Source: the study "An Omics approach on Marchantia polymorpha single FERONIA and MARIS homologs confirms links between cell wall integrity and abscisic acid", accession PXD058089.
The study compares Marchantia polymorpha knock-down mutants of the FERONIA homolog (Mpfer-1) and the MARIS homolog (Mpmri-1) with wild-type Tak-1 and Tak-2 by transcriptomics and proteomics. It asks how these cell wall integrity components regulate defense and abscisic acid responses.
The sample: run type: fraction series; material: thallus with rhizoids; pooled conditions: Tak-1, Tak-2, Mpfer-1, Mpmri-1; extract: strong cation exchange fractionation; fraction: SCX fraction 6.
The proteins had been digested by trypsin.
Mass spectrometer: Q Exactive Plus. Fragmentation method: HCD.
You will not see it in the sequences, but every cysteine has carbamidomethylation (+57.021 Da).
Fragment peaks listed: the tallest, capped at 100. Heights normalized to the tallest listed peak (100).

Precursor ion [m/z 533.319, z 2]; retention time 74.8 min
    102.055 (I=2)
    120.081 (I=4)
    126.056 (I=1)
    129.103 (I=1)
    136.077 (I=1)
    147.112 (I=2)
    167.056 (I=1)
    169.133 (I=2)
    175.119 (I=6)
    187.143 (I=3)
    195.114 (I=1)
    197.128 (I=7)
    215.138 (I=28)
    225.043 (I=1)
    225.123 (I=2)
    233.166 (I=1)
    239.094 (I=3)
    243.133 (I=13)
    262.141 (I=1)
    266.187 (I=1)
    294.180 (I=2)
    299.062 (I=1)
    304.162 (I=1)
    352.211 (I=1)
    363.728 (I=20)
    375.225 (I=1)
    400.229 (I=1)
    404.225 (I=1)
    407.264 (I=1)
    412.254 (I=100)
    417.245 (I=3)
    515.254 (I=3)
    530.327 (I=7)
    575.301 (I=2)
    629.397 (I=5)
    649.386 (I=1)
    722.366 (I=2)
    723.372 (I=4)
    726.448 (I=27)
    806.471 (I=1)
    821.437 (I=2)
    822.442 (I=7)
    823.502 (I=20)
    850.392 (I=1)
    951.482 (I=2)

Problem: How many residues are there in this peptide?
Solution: A total of 9 residues.

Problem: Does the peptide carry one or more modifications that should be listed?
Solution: Negative.

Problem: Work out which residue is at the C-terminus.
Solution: That is arginine (R).

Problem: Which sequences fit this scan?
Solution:
1) ELPPVLIER (confidence 99%)

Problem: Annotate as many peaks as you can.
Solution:
ion	m/z
a1	102.055
PV-CO internal	169.133
y1	175.119
PP internal	195.114
PV internal	197.128
a2	215.138
b2-H2O	225.123
b2	243.133
PPV internal	294.180
y2	304.162
y6²⁺	363.728
LPPV internal	407.264
y7²⁺	412.254
y3	417.245
y4	530.327
y5	629.397
b6	649.386
y6	726.448
y7-NH3	806.471
y7	823.502

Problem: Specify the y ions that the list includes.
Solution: y1, y2, y3, y4, y5, y6 and y7.

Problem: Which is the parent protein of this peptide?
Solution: Nucleoporin Nup133/Nup155-like N-terminal domain-containing protein (AXG93_4031s1120, A0A176WFD6), residues 66 to 74.

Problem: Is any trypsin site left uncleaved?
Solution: Missed sites: 0.

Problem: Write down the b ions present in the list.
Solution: b2 and b6.